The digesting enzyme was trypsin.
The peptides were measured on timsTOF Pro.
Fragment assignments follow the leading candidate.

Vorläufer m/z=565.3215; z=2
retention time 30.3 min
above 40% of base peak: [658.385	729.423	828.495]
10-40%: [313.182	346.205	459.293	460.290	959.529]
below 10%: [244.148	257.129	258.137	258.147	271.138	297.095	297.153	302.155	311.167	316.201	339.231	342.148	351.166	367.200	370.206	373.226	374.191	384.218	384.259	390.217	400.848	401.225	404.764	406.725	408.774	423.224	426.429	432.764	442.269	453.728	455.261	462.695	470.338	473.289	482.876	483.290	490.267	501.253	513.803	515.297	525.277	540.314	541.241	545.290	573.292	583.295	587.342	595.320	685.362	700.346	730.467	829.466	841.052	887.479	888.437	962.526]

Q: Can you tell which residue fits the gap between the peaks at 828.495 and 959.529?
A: Delta = 131.034; match: methionine (M) (residue mass 131.040).

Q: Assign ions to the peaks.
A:
mz,ion
346.205,y3
459.293,y4
587.342,y5
658.385,y6
729.423,y7
828.495,y8
959.529,y9
302.155,b3
401.225,b4
258.147,y2-NH3
442.269,y4-NH3
525.277,b6-H2O
373.226,a4
271.138,internal-AAQ
370.206,internal-VAAQ

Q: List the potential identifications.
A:
* GLMVAAQIAQK (99%)

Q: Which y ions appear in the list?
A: y3, y4, y5, y6, y7, y8 and y9.

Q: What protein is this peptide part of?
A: Zinc-finger protein (CCNA_03512, A0A0H3CDH3), residues 101 to 111.

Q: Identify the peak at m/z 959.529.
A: m/z 959.529, ion y9, the last 9 residues (MVAAQIAQK), charge 1+.